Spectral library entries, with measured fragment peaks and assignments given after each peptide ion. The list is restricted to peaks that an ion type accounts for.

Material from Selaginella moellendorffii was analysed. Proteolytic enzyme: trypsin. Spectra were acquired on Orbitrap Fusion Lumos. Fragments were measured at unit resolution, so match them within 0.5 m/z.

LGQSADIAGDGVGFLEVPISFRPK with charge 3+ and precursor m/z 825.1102
299.36=20 b3;
423.01=59 y7 2+;
457.40=29 b5;
572.46=50 b6;
593.58=21 y10 2+;
634.53=30 y5;
668.51=47 b7-NH3;
669.60=14 b7-NH3 isotope;
685.56=83 b7;
686.55=25 b7 isotope;
695.80=68 y12 2+;
738.57=36 b8-H2O;
739.62=36 b8-NH3;
747.79=21 y6;
756.65=93 b8;
773.87=191 y14 2+;
813.66=94 b9;
815.91=179 b17 2+;
844.74=237 y7;
845.73=104 y7 isotope;
859.93=784 y16 2+;
895.41=999 y17 2+;
928.67=25 b10;
943.80=35 y8;
944.77=27 y8 isotope;
951.96=374 y18 2+;
1009.51=917 y19 2+;
1045.05=445 y20 2+;
1072.91=42 y9;
1073.80=31 y9 isotope;
1084.73=28 b12;
1088.57=820 y21 2+;
1181.08=100 y23 2+;
1185.93=26 y10;
1186.82=22 y10 isotope;
1289.00=21 b14;
1289.92=17 b14 isotope
Posterior probability: 99%

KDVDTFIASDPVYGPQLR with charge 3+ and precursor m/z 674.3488
465.54=999 y8 2+;
513.49=433 y4;
523.02=236 y9 2+;
570.49=852 y5;
571.51=357 y5 isotope;
595.58=294 b11 2+;
716.56=150 y6-NH3;
726.72=639 b13 2+;
733.58=837 y6;
734.53=357 y6 isotope;
782.61=648 y14 2+;
815.65=186 y7-NH3;
819.61=339 b7;
832.66=630 y7;
890.65=174 b8;
924.30=225 b17 2+;
929.72=587 y8;
930.80=164 y8 isotope;
977.74=168 b9;
1092.73=535 b10;
1093.76=253 b10 isotope
Posterior probability: 99%

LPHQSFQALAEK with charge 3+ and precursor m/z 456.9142
347.14=255 y3;
355.68=129 b6 2+;
403.94=219 y7 2+;
419.82=408 b7 2+;
447.15=999 y8 2+;
450.89=673 prec-H2O 3+;
531.39=440 y5;
532.43=153 y5 isotope;
580.12=502 y10 2+
Posterior probability: 99%

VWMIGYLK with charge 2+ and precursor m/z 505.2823
258.19=92 a2;
286.18=366 b2;
417.50=81 b3;
480.43=87 y4;
481.31=20 y4 isotope;
496.64=181 prec-H2O 2+;
530.50=39 b4;
587.60=33 b5;
593.51=176 y5;
594.58=58 y5 isotope;
724.58=999 y6;
725.60=411 y6 isotope;
863.66=23 b7;
910.70=100 y7;
911.66=58 y7 isotope
Posterior probability: 90%